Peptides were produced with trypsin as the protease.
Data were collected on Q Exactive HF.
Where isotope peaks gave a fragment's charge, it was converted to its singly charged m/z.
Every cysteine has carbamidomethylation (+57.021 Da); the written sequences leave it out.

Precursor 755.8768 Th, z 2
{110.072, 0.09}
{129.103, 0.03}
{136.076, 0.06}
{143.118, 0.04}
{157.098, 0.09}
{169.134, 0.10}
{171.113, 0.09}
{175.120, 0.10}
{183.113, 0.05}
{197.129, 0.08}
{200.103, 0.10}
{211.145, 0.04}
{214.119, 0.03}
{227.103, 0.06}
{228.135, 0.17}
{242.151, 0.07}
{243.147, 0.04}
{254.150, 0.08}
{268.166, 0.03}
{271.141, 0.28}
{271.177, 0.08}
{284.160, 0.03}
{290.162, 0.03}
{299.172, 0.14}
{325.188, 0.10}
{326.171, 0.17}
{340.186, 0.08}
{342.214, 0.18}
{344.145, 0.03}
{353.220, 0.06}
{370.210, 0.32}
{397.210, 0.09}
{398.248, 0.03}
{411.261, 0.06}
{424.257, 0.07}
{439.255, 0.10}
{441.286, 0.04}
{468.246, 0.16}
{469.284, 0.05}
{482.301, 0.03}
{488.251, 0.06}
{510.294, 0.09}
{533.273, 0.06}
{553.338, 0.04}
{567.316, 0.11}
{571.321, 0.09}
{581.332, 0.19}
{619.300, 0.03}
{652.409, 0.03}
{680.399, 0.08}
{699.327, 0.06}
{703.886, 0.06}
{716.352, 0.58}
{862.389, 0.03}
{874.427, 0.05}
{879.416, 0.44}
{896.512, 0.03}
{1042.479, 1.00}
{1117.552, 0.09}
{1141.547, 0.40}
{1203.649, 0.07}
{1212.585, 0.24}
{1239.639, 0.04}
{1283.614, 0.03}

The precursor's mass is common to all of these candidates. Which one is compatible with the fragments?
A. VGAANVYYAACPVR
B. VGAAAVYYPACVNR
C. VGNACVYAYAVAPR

Best fit: B

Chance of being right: 0.99
Annotation:
| m/z | ion |
|---|---|
| 175.120 | y1 |
| 619.300 | y5 |
| 716.352 | y6 |
| 879.416 | y7 |
| 1042.479 | y8 |
| 1141.547 | y9 |
| 1212.585 | y10 |
| 1283.614 | y11 |
| 157.098 | b2 |
| 228.135 | b3 |
| 299.172 | b4 |
| 370.210 | b5 |
| 699.327 | y6-NH3 |
| 862.389 | y7-NH3 |
| 129.103 | a2 |
| 271.177 | a4 |
| 342.214 | a5 |
| 143.118 | internal AV-CO |
| 171.113 | internal AV |
| 200.103 | internal GAA |
| 214.119 | internal VN |
| 242.151 | internal AAV |
| 271.141 | internal GAAA |
| 136.076 | Imm-Y |